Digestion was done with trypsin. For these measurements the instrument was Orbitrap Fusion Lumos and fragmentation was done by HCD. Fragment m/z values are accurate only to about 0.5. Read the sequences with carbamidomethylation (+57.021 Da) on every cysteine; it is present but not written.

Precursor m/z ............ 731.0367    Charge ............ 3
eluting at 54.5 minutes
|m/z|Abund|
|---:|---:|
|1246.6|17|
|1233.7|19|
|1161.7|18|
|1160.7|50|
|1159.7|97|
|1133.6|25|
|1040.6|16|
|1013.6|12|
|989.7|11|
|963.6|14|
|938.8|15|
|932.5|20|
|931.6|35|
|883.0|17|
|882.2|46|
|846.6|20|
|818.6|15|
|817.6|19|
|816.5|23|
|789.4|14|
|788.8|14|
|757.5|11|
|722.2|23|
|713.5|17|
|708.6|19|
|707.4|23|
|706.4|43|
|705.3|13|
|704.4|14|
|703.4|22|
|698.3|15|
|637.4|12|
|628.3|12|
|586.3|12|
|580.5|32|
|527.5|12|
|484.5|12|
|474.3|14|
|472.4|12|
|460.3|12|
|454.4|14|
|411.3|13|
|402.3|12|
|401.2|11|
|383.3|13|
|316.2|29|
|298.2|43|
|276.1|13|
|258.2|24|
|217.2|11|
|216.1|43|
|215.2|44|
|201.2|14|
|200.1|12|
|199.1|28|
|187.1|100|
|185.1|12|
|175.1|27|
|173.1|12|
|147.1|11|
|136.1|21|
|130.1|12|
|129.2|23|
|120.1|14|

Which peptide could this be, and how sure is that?
* DVTIADCGSLPVEKPFSVEK, 0.99

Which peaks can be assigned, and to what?
147.1: y1 +K, 276.1: y2 +E, 706.4: y6, 963.6: y8 +EK, 1159.7: y10 +PV, 580.5: y10++, 846.6: y15++, 882.2: y16++ +A, 938.8: y17++ +I, 215.2: b2 +DV, 316.2: b3 +T, 129.2: y1-H2O, 258.2: y2-H2O, 816.5: y7-H2O, 298.2: b3-H2O, 411.3: b4-H2O, 187.1: a2, 472.4: a5, 120.1: F immonium, 707.4: y6 M+1, 1160.7: y10 M+1

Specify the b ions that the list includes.
b2 and b3.